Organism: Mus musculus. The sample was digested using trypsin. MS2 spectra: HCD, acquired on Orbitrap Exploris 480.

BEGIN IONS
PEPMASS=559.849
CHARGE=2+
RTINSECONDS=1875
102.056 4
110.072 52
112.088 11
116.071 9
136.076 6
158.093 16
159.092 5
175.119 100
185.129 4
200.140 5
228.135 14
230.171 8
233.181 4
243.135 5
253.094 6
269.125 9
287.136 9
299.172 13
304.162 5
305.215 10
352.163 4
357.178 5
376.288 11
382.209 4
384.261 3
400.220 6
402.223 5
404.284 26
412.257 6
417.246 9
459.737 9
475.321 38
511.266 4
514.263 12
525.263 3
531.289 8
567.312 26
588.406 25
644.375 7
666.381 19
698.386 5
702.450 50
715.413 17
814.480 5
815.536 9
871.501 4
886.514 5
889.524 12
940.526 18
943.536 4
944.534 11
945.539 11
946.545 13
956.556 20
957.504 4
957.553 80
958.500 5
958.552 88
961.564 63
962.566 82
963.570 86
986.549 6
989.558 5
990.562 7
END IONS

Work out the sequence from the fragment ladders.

The neutral mass is 1117.683 Da for the 2+ precursor at m/z 559.849.

Take water plus a proton (19.018) as the start and read the y series from the C-terminus:
y1 175.119: +156.101 = R
y2 304.162: +129.043 = E
y3 417.246: +113.084 = L/I
y4 531.289: +114.043 = N
y5 644.375: +113.086 = L/I
y6 715.413: +71.038 = A
What is left from the last y ion to MH+: 403.28 = V with the terminal +304.21

b ladder (N-terminus first), start = proton (1.007):
b1 404.284: +403.277 = V with the terminal +304.21
b2 475.321: +71.037 = A
b3 588.406: +113.085 = L/I
b4 702.450: +114.044 = N
b5 815.536: +113.086 = L/I
MH+ - H2O - last b ion: 285.14 = a gap, perhaps E + R, or V + W

[TMTpro]-VALNLER matches; calculated mass 1117.678 Da. The ladders do not distinguish L from I.

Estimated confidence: very high
Peak annotations: y(1) +R 175.119, y(2) +E 304.162, y(3) +L 417.246, y(4) +N 531.289, y(5) +L 644.375, y(6) +A 715.413, b(1) +[TMTpro]-V 404.284, b(2) +A 475.321, b(3) +L 588.406, b(4) +N 702.450, b(5) +L 815.536, y(1)-NH3 158.093, y(2)-NH3 287.136, y(3)-NH3 400.220, y(4)-NH3 514.263, y(6)-NH3 698.386, a(1) 376.288, ALN internal 299.172, NLE internal 357.178, ALNL internal 412.257, E immonium 102.056, R-NH3 immonium 112.088, tag ion 305.215